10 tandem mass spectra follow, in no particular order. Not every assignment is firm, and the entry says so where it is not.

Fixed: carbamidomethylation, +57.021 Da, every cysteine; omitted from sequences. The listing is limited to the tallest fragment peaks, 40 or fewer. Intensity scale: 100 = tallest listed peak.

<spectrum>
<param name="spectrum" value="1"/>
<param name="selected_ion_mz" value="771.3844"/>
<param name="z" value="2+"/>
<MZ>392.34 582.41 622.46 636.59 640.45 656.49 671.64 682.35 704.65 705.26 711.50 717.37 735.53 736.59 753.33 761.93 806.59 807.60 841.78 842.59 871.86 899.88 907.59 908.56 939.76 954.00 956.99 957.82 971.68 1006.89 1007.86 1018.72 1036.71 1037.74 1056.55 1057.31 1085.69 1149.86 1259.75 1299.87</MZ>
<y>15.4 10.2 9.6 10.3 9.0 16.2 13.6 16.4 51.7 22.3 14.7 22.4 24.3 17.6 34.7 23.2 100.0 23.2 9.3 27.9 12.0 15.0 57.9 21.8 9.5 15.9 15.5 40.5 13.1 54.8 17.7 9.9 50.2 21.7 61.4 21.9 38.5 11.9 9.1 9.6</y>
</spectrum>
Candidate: EIDVNEMESLVGAK[+8.0142] (highly likely, 90%)
Marked peaks:
| m/z | ion |
|---|---|
| 582.41 | y6 |
| 682.35 | b6-H2O |
| 711.50 | y7 |
| 842.59 | y8 |
| 971.68 | y9 |
| 1085.69 | y10 |
| 1259.75 | b11 |
| 1299.87 | y12 |

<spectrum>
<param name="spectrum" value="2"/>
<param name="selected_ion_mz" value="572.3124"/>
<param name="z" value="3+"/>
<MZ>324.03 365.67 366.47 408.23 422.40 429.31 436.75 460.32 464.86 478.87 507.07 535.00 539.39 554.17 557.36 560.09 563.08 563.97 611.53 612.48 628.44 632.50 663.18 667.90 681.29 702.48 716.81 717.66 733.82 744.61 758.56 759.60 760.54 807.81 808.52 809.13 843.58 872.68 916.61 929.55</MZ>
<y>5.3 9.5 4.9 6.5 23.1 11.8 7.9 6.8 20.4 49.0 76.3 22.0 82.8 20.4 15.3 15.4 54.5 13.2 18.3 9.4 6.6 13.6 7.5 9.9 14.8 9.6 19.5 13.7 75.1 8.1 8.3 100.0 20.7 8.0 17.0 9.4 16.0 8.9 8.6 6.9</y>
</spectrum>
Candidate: VPHR[+10.0083]DDLIGLEAAYK[+8.0142] (almost certain, 99%)
Marked peaks:
| m/z | ion |
|---|---|
| 422.40 | b7 2+ |
| 436.75 | y8 2+ |
| 460.32 | y4 |
| 478.87 | b8 2+ |
| 507.07 | y13 3+ or b9 2+ |
| 539.39 | y14 3+ |
| 628.44 | b11 2+ |
| 702.48 | y6 |
| 759.60 | y7 |
| 760.54 | y7 13C |
| 808.52 | y14 2+ |
| 843.58 | b7 |
| 872.68 | y8 |

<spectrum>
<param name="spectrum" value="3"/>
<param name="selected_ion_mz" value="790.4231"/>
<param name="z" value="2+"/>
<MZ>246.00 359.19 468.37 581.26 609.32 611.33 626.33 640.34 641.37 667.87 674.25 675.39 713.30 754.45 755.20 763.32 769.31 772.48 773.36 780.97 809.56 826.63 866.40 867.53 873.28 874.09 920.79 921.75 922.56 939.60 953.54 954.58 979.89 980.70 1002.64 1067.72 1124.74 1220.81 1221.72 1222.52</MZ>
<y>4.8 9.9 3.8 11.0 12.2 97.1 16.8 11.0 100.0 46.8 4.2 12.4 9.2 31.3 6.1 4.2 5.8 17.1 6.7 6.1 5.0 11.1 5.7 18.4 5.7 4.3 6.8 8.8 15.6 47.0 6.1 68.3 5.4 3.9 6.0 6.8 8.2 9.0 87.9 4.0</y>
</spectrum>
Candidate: MNLPGISLLPETER[+10.0083] (almost certain, 99%)
Marked peaks:
| m/z | ion |
|---|---|
| 246.00 | b2 |
| 359.19 | b3 |
| 609.32 | b6-NH3 |
| 611.33 | y11 2+ |
| 626.33 | b6 |
| 641.37 | y5 |
| 667.87 | y12 2+ |
| 713.30 | b7 |
| 754.45 | y6 |
| 809.56 | b8-NH3 |
| 826.63 | b8 |
| 867.53 | y7 |
| 922.56 | b9-NH3 |
| 939.60 | b9 |
| 954.58 | y8 |
| 1067.72 | y9 |
| 1124.74 | y10 |
| 1221.72 | y11 |

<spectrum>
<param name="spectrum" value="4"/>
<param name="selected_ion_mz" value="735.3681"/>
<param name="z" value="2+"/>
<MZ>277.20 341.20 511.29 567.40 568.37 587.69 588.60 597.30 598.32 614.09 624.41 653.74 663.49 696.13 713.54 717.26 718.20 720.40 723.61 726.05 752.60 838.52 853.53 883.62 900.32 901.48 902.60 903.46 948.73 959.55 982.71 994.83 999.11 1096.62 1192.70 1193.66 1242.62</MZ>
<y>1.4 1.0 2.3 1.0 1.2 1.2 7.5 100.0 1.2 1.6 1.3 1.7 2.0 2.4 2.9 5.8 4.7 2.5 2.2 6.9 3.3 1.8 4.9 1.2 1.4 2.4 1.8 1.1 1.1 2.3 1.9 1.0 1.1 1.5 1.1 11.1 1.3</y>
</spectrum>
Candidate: YLPNETGALYYR[+10.0083] (almost certain, 99%)
Marked peaks:
| m/z | ion |
|---|---|
| 511.29 | y3 |
| 588.60 | y10-H2O 2+ |
| 597.30 | y10 2+ |
| 624.41 | y4 |
| 752.60 | y6 |
| 853.53 | y7 |
| 959.55 | b9 |
| 1193.66 | y10 |

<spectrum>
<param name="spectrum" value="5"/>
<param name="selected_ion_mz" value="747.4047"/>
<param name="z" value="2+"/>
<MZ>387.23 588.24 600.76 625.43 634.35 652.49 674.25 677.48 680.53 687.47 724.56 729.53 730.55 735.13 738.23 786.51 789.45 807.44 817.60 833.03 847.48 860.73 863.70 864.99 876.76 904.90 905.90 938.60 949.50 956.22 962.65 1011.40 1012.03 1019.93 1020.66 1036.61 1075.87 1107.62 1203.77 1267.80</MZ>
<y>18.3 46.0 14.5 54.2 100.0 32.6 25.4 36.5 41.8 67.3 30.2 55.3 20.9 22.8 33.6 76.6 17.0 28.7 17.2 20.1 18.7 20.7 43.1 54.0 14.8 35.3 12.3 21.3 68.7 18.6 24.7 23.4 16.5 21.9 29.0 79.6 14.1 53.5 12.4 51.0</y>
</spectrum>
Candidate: LICASYVVNDVLK (almost certain, 99%)
Marked peaks:
| m/z | ion |
|---|---|
| 387.23 | b3 |
| 588.24 | y5 |
| 634.35 | y11 2+ |
| 687.47 | y6 |
| 738.23 | prec-H2O 2+ |
| 786.51 | y7 |
| 789.45 | b7-H2O |
| 807.44 | b7 |
| 949.50 | y8 |
| 1020.66 | b9 |
| 1036.61 | y9 |
| 1107.62 | y10 |
| 1267.80 | y11 |

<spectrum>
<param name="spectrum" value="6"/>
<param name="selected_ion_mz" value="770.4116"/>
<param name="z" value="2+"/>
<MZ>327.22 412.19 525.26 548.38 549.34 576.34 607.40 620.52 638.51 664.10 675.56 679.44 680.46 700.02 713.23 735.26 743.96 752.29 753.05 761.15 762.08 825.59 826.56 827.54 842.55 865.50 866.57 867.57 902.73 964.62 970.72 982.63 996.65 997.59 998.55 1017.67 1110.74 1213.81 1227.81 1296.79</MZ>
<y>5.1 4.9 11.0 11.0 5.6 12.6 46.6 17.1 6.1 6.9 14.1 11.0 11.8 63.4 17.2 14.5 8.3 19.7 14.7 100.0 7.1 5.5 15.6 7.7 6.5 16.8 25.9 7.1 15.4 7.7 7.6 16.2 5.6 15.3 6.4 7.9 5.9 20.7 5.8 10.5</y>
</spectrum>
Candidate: [+26.0157]-DGQPVDKVVGFQPK (more likely than not, 75%)
Marked peaks:
| m/z | ion |
|---|---|
| 327.22 | b3 |
| 576.34 | y5 |
| 607.40 | y11 2+ |
| 620.52 | b6-H2O |
| 638.51 | b6 |
| 675.56 | y6 |
| 700.02 | y13 2+ |
| 761.15 | prec-H2O 2+ |
| 865.50 | b8 |
| 902.73 | y8 |
| 964.62 | b9 |
| 1017.67 | y9 |
| 1213.81 | y11 |
| 1296.79 | b12 |

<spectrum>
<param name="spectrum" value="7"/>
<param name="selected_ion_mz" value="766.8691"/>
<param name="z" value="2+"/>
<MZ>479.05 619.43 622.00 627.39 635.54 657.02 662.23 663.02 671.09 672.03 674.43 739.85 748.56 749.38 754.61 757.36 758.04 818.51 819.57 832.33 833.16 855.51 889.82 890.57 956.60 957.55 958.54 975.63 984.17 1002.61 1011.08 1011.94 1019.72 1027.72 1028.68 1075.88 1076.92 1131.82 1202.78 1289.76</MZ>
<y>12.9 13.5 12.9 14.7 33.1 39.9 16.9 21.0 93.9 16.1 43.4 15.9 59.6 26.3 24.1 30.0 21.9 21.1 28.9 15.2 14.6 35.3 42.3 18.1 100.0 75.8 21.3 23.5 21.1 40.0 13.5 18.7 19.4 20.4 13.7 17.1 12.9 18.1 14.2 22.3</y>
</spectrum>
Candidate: NESAEFGSSIGGEIK[+8.0142] (more likely than not, 80%)
Marked peaks:
| m/z | ion |
|---|---|
| 758.04 | prec-H2O 2+ |
| 855.51 | y9 |
| 1002.61 | y10 |
| 1131.82 | y11 |
| 1202.78 | y12 |
| 1289.76 | y13 |

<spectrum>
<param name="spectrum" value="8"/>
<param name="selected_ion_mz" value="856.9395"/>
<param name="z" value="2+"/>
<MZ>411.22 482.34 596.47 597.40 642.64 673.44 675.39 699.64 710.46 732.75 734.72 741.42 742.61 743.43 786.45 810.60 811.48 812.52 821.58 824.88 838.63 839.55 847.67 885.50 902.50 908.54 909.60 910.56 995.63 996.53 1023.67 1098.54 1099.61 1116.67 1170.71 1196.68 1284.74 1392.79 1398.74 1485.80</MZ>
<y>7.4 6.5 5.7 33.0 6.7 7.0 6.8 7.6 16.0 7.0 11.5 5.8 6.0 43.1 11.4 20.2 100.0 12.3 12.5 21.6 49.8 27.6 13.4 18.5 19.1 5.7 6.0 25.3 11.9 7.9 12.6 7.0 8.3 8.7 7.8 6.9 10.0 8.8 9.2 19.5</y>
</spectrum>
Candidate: NISNNM[+15.9949]LVTIDAAQGK[+8.0142] (almost certain, 99%)
Marked peaks:
| m/z | ion |
|---|---|
| 482.34 | y5 |
| 597.40 | y6 |
| 673.44 | b6-NH3 |
| 710.46 | y7 |
| 743.43 | y14 2+ |
| 786.45 | b7-NH3 |
| 811.48 | y8 |
| 812.52 | y8 13C |
| 885.50 | b8-NH3 |
| 902.50 | b8 |
| 910.56 | y9 |
| 1023.67 | y10 |
| 1098.54 | b10-H2O |
| 1099.61 | b10-NH3 |
| 1116.67 | b10 |
| 1170.71 | y11 |
| 1284.74 | y12 |
| 1398.74 | y13 |
| 1485.80 | y14 |

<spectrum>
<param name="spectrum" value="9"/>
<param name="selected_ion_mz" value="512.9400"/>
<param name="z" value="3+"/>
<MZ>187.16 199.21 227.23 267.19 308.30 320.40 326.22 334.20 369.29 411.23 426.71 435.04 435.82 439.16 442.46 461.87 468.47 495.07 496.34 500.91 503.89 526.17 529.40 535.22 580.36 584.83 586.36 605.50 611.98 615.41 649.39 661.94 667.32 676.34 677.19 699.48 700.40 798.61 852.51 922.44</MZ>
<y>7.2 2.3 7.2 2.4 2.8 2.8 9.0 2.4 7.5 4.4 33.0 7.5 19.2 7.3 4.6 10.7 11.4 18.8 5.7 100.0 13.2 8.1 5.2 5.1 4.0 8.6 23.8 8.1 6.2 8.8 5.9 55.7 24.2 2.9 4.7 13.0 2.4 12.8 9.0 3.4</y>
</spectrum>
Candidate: EHGTIEPGTFVALR[+10.0083] (almost certain, 99%)
Marked peaks:
| m/z | ion |
|---|---|
| 267.19 | b2 |
| 308.30 | y5 2+ |
| 334.20 | b6 2+ |
| 369.29 | y3 |
| 411.23 | b8 2+ |
| 426.71 | y8-H2O 2+ |
| 435.82 | y8 2+ |
| 461.87 | b9 2+ |
| 468.47 | y4 |
| 526.17 | b10-H2O 2+ |
| 535.22 | b10 2+ |
| 584.83 | b11 2+ |
| 615.41 | y5 |
| 649.39 | b6-H2O |
| 667.32 | b6 |
| 677.19 | b13 2+ |
| 699.48 | y6-NH3 |
| 700.40 | y6-NH3 13C |
| 852.51 | y8-H2O |
| 922.44 | b9 |

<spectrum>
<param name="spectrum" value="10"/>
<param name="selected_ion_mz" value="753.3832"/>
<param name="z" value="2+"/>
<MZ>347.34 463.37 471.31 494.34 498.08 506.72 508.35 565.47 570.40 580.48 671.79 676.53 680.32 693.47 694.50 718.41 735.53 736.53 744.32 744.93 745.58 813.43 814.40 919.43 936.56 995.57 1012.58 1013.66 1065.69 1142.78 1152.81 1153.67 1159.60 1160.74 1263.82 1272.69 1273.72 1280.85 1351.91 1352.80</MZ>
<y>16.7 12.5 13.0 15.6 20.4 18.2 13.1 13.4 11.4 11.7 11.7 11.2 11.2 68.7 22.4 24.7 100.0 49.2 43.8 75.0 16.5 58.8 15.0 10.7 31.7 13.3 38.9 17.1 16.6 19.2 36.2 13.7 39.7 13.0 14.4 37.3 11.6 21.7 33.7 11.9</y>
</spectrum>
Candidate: [+26.0157]-KAQSEQDQAFLSK (highly likely, 85%)
Marked peaks:
| m/z | ion |
|---|---|
| 347.34 | y3 |
| 471.31 | b8 2+ |
| 494.34 | y4 |
| 565.47 | y5 |
| 570.40 | b5 |
| 580.48 | b10 2+ |
| 676.53 | y12 2+ or y6-NH3 |
| 680.32 | b12 2+ or b6-H2O |
| 693.47 | y6 |
| 694.50 | y6 13C |
| 744.32 | prec-H2O 2+ |
| 813.43 | b7 |
| 814.40 | b7 13C |
| 936.56 | y8 |
| 995.57 | b9-NH3 |
| 1012.58 | b9 |
| 1013.66 | b9 13C |
| 1065.69 | y9 |
| 1152.81 | y10 |
| 1153.67 | y10 13C |
| 1159.60 | b10 |
| 1160.74 | b10 13C |
| 1272.69 | b11 |
| 1273.72 | b11 13C |
| 1280.85 | y11 |
| 1351.91 | y12 |
| 1352.80 | y12 13C |

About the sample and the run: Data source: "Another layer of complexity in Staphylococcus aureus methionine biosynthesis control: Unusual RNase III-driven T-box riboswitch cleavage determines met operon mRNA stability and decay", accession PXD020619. The biological material was derived from Staphylococcus aureus subsp. aureus str. Newman. Cleavage enzyme: trypsin. Fragments were measured at unit resolution, so match them within 0.5 m/z.